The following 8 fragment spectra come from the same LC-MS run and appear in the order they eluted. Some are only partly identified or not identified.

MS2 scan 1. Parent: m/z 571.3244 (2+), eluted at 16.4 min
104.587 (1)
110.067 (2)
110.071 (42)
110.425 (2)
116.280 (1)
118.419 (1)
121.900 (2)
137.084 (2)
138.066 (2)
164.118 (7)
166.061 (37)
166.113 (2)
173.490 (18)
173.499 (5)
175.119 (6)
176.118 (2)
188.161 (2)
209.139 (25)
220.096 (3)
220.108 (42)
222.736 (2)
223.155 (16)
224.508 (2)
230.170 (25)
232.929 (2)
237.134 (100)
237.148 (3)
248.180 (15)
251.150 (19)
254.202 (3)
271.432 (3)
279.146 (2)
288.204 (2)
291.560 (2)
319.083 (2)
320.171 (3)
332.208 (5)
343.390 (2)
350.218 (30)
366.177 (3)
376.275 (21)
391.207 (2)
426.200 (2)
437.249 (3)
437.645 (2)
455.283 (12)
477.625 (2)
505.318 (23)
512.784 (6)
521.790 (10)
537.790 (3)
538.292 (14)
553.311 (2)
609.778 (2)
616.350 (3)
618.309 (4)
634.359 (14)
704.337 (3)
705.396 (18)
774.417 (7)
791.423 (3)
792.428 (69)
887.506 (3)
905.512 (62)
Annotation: 376.275 = y1 +K[TMT6plex] | 505.318 = y2 +E | 634.359 = y3 +E | 705.396 = y4 +A | 792.428 = y5 +S | 905.512 = y6 +L | 521.790 = y7(2+) +H | 237.134 = b2 +VH | 350.218 = b3 +L | 437.249 = b4 +S | 616.350 = y3-H2O | 774.417 = y5-H2O | 887.506 = y6-H2O | 512.784 = y7-H2O(2+) | 332.208 = b3-H2O | 209.139 = a2 | 223.155 = int. HL-CO | 251.150 = int. HL | 110.071 = immonium H | 230.170 = cleaved tag
Call: VHLSAEEK[TMT6plex] - near certain, 99%
Modifications: a TMT 6/10/11-plex tag on K8
Observed mass: 1140.634 Da

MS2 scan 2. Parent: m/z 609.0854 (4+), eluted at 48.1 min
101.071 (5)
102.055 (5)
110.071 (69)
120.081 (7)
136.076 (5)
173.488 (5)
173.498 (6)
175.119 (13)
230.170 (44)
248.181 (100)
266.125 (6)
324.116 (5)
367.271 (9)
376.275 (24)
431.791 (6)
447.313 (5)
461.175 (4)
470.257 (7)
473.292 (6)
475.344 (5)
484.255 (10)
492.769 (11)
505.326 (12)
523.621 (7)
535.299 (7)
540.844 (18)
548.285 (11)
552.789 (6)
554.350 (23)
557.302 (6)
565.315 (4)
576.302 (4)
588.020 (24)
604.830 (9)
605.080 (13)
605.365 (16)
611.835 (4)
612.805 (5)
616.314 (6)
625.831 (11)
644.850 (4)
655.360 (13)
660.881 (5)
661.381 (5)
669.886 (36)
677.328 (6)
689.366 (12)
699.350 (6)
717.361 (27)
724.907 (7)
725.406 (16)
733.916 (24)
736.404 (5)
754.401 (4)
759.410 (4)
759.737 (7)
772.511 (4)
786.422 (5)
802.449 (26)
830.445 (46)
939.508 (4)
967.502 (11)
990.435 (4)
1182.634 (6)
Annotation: 376.275 = y1 +K[TMT6plex] | 367.271 = y2(2+) +K[TMT6plex] | 431.791 = y3(2+) +E | 505.326 = y4(2+) +F | 540.844 = y5(2+) +A | 605.365 = y6(2+) +E | 669.886 = y7(2+) +E | 733.916 = y8(2+) +Q | 802.449 = y9(2+) +H | 535.299 = y9(3+) | 616.314 = b4 | 717.361 = b5 +T | 830.445 = b6 +L | 967.502 = b7 +H | 484.255 = b7(2+) | 548.285 = b8(2+) +Q | 612.805 = b9(2+) +E | 677.328 = b10(2+) +E | 660.881 = y7-H2O(2+) | 724.907 = y8-H2O(2+) | 725.406 = y8-NH3(2+) | 699.350 = b5-H2O | 689.366 = a5 | 939.508 = a7 | 604.830 = precursor-NH3(4+) | 266.125 = int. HQ | 101.071 = immonium Q | 102.055 = immonium E | 110.071 = immonium H | 120.081 = immonium F | 230.170 = cleaved tag | 605.080 = precursor-NH3(4+)+i | 661.381 = y7-H2O(2+)+i
Call: [TMT6plex]-Q[Ammonia-loss]STSTLHQEEAFEK[TMT6plex]K[TMT6plex] - likely, 70%
Observed mass: 2432.312 Da

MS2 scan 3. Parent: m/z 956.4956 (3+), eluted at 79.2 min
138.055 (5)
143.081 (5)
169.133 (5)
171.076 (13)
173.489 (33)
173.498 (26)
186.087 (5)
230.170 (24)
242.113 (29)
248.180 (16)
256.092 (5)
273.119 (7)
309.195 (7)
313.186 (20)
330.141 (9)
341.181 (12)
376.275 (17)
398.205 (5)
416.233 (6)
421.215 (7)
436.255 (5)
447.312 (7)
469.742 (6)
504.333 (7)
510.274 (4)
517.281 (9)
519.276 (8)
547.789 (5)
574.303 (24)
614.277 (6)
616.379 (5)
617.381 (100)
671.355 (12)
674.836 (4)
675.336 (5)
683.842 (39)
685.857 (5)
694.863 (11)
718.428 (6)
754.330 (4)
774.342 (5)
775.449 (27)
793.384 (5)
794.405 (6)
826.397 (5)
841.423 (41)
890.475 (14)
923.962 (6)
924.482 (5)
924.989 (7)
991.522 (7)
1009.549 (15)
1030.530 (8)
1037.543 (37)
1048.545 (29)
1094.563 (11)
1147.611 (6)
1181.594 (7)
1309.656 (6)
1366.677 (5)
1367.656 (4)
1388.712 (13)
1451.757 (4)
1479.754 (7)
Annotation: 376.275 = y1 +K[TMT6plex] | 447.312 = y2 +A | 504.333 = y3 +G | 617.381 = y4 +P[Oxidation] | 309.195 = y4(2+) | 718.428 = y5 +T | 775.449 = y6 +G | 890.475 = y7 +D | 991.522 = y8 +T | 1048.545 = y9 +G | 1147.611 = y10 +V | 1388.712 = y13 +P[Oxidation]GA | 694.863 = y13(2+) | 416.233 = b2 +[TMT6plex]-GE | 517.281 = b3 +T | 574.303 = b4 +G | 671.355 = b5 +P | 841.423 = b7 +P[Oxidation]G | 1037.543 = b9 +PV | 1094.563 = b10 +G | 1181.594 = b11 +S | 1309.656 = b12 +Q | 1366.677 = b13 +G | 1479.754 = b14 +L | 1030.530 = y9-H2O | 685.857 = y13-H2O(2+) | 1009.549 = a9 | 1451.757 = a14 | 143.081 = int. P[Oxidation]G-CO | 171.076 = int. P[Oxidation]G | 186.087 = int. QG | 242.113 = int. P[Oxidation]GA | 273.119 = int. GSQ | 330.141 = int. GSQG | 341.181 = int. PVGS | 398.205 = int. P[Oxidation]GAVG | 230.170 = cleaved tag
Call: [TMT6plex]-GETGPP[Oxidation]GPVGSQGLP[Oxidation]GAVGTDGTP[Oxidation]GAK[TMT6plex] - likely, 75%
Observed mass: 2866.465 Da

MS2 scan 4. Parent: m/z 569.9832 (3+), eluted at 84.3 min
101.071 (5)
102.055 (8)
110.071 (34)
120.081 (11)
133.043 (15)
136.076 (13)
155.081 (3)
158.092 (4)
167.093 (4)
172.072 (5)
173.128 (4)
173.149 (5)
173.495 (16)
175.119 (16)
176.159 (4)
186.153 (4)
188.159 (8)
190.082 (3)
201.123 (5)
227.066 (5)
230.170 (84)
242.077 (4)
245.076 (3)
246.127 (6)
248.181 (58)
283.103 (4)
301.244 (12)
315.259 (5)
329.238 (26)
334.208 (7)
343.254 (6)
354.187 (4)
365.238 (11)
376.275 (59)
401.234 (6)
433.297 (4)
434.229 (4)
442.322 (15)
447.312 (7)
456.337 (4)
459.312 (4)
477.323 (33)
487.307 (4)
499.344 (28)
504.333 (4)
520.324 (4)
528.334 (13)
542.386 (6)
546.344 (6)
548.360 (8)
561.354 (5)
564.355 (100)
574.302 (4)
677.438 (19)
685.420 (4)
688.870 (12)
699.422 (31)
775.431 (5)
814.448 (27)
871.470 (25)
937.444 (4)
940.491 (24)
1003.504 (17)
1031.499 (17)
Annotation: 376.275 = y1 +K[TMT6plex] | 477.323 = y2 +T | 564.355 = y3 +S | 677.438 = y4 +I | 329.238 = b1 +[TMT6plex]-V | 442.322 = b2 +L | 499.344 = b3 +G | 699.422 = b5 +AE | 814.448 = b6 +D | 871.470 = b7 +G | 1031.499 = b8 +C[Carbamidomethyl] | 459.312 = y2-H2O | 546.344 = y3-H2O | 301.244 = a1 | 1003.504 = a8 | 173.128 = int. IS-CO | 201.123 = int. IS | 227.066 = int. ED-H2O | 245.076 = int. ED | 102.055 = immonium E | 133.043 = immonium C(cam) | 230.170 = cleaved tag
Call: [TMT6plex]-VLGAEDGC[Carbamidomethyl]ISTK[TMT6plex] - near certain, 99%
Modifications: a TMT 6/10/11-plex tag on the N-terminus, carbamidomethylation on C8 and a TMT 6/10/11-plex tag on K12
Source protein: Troponin C, slow skeletal and cardiac muscles (TNNC1, P63317)
Observed mass: 1706.928 Da

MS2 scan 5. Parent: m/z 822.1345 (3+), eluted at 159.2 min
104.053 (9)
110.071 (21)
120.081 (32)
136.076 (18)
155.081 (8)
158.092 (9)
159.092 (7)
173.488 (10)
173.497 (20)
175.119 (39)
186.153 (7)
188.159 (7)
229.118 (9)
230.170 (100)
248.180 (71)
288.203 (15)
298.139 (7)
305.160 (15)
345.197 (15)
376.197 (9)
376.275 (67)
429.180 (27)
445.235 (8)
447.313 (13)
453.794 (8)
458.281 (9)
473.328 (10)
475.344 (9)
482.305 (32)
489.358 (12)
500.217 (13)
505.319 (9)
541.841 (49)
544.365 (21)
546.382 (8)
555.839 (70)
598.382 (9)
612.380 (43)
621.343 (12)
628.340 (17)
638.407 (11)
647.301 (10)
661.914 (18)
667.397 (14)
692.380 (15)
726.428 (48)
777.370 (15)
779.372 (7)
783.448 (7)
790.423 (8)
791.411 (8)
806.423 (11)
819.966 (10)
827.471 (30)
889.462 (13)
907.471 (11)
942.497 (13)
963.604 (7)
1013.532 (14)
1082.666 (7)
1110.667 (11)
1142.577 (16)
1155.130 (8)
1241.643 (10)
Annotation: 175.119 = y1 +R | 726.428 = y7 | 827.471 = y8 +T | 942.497 = y9 +D | 1013.532 = y10 +A | 1142.577 = y11 +E | 1241.643 = y12 +V | 453.794 = b4(2+) | 963.604 = b5 +G | 482.305 = b5(2+) | 1110.667 = b6 +F | 555.839 = b6(2+) | 612.380 = b7(2+) +I | 661.914 = b8(2+) +V | 158.092 = y1-NH3 | 120.081 = immonium F | 230.170 = cleaved tag
Call: [TMT6plex]-K[TMT6plex]AFTGFIVEADTPGVQIGR - near certain, 99%
Modifications: a TMT 6/10/11-plex tag on the N-terminus and a TMT 6/10/11-plex tag on K1
Observed mass: 2463.382 Da

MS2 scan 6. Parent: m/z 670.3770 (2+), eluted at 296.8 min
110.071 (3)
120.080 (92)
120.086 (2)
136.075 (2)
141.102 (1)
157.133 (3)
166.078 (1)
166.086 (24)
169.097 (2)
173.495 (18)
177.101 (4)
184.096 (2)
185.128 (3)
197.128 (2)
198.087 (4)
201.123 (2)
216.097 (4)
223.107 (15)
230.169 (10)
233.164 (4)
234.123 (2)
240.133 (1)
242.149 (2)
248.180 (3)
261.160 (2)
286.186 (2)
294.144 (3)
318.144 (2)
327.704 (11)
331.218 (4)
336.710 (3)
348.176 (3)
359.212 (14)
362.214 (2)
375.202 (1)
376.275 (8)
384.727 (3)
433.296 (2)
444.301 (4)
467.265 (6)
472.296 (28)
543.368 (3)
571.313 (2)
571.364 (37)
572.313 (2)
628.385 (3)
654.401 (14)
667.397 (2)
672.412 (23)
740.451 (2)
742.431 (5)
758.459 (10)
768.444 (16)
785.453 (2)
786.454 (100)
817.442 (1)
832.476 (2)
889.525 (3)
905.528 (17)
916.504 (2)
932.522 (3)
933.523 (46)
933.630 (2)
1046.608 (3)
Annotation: 166.086 = y1 +F | 223.107 = y2 +G | 294.144 = y3 +A | 359.212 = b1 +[TMT6plex]-E | 472.296 = b2 +I | 571.364 = b3 +V | 672.412 = b4 +T | 786.454 = b5 +N | 933.523 = b6 +F | 1046.608 = b7 +L | 654.401 = b4-H2O | 768.444 = b5-H2O | 916.504 = b6-NH3 | 331.218 = a1 | 444.301 = a2 | 543.368 = a3 | 758.459 = a5 | 905.528 = a6 | 157.133 = int. LA-CO | 185.128 = int. LA | 198.087 = int. TN-H2O | 201.123 = int. VT | 216.097 = int. TN | 233.164 = int. FL-CO | 242.149 = int. LAG | 261.160 = int. FL | 375.202 = int. NFL | 120.080 = immonium F | 230.169 = cleaved tag
Call: [TMT6plex]-EIVTNFLAGF - near certain, 99%
Modifications: a TMT 6/10/11-plex tag on the N-terminus
Observed mass: 1338.739 Da

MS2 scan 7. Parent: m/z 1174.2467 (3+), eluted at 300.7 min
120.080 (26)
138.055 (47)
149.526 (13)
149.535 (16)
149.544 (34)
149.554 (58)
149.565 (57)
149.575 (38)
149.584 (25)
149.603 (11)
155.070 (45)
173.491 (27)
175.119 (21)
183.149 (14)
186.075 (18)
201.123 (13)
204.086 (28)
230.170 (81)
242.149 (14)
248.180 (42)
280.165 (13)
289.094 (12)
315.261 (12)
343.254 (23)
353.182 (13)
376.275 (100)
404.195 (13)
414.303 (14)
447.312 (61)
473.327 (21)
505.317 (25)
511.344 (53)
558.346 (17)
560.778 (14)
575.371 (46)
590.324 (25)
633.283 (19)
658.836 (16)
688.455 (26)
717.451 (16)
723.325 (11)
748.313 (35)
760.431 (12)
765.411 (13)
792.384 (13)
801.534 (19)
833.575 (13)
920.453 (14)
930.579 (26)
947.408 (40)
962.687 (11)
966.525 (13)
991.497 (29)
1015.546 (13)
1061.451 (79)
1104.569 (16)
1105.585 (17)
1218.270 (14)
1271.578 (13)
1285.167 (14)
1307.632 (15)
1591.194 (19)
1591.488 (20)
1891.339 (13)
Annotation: 175.119 = y1 +R | 590.324 = y6 | 760.431 = y8 +GL | 920.453 = y9 +C[Carbamidomethyl] | 991.497 = y10 +A | 1104.569 = y11 +L | 343.254 = b1 +[TMT6plex]-L | 511.344 = b3 +PA | 315.261 = a1 | 120.080 = immonium F | 230.170 = cleaved tag
Call: [TMT6plex]-LPAPGSN[Deamidated]GNLEDM[Oxidation]DLEFQQLLAC[Carbamidomethyl]GLGTSVAR with an M+1 precursor - likely, 65%; [TMT6plex]-LPAPGSNGN[Deamidated]LEDM[Oxidation]DLEFQQLLAC[Carbamidomethyl]GLGTSVAR with an M+1 precursor - long shot, 15%
Observed mass: 3519.718 Da (M+1 peak)

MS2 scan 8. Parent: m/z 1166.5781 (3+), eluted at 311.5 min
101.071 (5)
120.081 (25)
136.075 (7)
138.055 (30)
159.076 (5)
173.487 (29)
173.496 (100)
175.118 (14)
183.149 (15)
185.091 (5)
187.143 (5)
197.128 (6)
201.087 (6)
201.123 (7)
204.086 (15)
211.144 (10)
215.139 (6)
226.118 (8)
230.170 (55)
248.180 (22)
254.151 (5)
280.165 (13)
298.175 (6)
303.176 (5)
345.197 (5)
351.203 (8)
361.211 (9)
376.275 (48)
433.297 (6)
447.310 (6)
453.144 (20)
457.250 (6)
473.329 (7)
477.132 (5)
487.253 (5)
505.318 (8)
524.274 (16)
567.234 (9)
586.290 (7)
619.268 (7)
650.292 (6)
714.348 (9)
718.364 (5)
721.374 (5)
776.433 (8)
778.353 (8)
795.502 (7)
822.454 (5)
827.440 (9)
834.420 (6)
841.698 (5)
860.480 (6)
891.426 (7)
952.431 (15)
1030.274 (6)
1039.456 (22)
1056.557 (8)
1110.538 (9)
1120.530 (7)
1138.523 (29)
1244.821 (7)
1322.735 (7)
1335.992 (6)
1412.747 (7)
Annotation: 175.118 = y1 +R | 303.176 = y2 +Q | 650.292 = y5 +EAM[Oxidation] | 778.353 = y6 +Q | 891.426 = y7 +I | 361.211 = b1 +[TMT6plex]-M | 524.274 = b2 +Y | 952.431 = b6 | 1039.456 = b7 +S | 1138.523 = b8 +V | 457.250 = y4-CH4SO | 586.290 = y5-CH4SO | 714.348 = y6-CH4SO | 827.440 = y7-CH4SO | 1412.747 = y12-CH4SO | 1120.530 = b8-H2O | 1110.538 = a8 | 280.165 = int. PLS-H2O | 298.175 = int. PLS | 487.253 = int. PLFE | 101.071 = immonium Q | 120.081 = immonium F | 136.075 = immonium Y | 230.170 = cleaved tag
Call: [TMT6plex]-MYPTDDSVPLSAGTLDQPLFEVIQEAM[Oxidation]QR with an M+1 precursor - very likely, 90%
Modifications: a TMT 6/10/11-plex tag on the N-terminus and oxidation on M27
Observed mass: 3496.712 Da (M+1 peak)

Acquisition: The biological source of the sample is Sus scrofa domesticus. Recorded for this sample: strain: Large White; material: myocardial tissue. The peptides result from digestion with trypsin. Fragmentation was carried out by HCD, with Orbitrap Fusion as the instrument.